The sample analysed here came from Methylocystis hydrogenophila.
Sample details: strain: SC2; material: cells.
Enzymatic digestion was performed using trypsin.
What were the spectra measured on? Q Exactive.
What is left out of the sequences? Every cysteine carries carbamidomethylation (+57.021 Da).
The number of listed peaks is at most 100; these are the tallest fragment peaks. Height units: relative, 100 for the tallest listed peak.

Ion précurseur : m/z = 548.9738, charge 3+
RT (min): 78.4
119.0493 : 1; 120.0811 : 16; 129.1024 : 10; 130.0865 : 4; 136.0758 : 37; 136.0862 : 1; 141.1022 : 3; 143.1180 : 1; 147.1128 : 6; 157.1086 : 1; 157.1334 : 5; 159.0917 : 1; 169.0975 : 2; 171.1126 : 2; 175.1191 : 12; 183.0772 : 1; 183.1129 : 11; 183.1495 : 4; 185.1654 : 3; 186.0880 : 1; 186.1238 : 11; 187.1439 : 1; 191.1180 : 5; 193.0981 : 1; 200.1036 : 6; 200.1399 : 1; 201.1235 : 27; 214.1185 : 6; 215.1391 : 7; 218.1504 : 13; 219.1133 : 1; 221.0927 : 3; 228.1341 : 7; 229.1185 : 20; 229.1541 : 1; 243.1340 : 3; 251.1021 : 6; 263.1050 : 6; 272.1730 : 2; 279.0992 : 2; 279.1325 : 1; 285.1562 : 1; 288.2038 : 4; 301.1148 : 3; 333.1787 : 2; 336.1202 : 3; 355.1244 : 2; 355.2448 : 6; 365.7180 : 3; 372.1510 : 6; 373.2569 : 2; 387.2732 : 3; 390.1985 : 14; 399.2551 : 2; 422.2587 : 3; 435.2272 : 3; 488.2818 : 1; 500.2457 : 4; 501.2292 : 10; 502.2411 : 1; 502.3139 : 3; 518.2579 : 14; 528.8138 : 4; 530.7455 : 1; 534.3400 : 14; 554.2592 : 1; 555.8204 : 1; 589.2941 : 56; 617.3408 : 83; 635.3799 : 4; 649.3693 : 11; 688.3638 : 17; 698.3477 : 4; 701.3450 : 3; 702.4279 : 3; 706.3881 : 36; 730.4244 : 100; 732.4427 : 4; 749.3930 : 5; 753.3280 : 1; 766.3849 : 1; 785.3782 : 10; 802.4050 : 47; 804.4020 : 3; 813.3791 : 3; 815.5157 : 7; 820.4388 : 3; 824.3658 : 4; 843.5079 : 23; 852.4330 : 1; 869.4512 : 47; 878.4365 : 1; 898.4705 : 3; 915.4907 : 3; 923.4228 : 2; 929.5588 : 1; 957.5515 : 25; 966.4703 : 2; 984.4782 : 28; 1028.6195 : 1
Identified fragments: 147.11 is y1 | 218.15 is y2 | 333.18 is y3 | 390.20 is y4 | 518.26 is y5 | 589.29 is y6 | 688.36 is y7 | 802.41 is y8 | 915.49 is y9 | 355.24 is b3 | 502.31 is b4 | 617.34 is b5 | 730.42 is b6 | 365.72 is b6^2+ | 843.51 is b7 | 422.26 is b7^2+ | 957.55 is b8 | 528.81 is b9^2+ | 129.10 is y1-H2O | 130.09 is y1-NH3 | 200.14 is y2-H2O | 201.12 is y2-NH3 | 500.25 is y5-H2O | 501.23 is y5-NH3 | 785.38 is y8-NH3 | 898.47 is y9-NH3 | 120.08 is b2-NH3^2+ | 555.82 is b10-NH3^2+ | 702.43 is a6 | 815.52 is a7 | 929.56 is a8 | 143.12 is internal VA-CO | 171.11 is internal VA | 186.09 is internal QG | 186.12 is internal NV-CO | 200.10 is internal AQ | 214.12 is internal NV | 228.13 is internal IN | 263.11 is internal FD | 285.16 is internal NVA | 301.11 is internal QGD | 372.15 is internal AQGD
Match: RVVFDLINVAQGDAK, probability 0.99
Formula: C73H121N21O22 | Precursor mass error: +0.0 ppm | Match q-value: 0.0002 | Precursor neutral mass: 1643.900 Da
Probably mixed in: LDYGDFVLR, 2+, precursor 549.28. Ions: 175.12 is y1 | 229.12 is b2 | 288.20 is y2 | 387.27 is y3 | 534.34 is y4 | 649.37 is y5 | 706.39 is y6 | 869.45 is y7 | 984.48 is y8